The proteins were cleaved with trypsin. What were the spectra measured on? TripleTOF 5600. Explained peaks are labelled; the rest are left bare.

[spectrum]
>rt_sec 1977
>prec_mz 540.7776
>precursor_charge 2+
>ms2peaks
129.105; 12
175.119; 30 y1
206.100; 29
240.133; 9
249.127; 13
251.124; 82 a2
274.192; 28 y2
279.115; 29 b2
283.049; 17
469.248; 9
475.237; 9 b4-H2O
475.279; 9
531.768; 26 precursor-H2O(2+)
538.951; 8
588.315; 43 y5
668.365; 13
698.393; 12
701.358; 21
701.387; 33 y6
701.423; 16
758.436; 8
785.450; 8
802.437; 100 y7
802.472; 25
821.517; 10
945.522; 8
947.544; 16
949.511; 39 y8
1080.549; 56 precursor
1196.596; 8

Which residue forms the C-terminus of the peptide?
Arginine (R).

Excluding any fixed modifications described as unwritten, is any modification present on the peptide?
No modification to report.

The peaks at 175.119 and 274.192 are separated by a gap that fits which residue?
The spacing comes out at 99.073. That corresponds to valine (V), residue mass 99.068.

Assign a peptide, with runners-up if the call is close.
MFTINAEVR
Match confidence: secure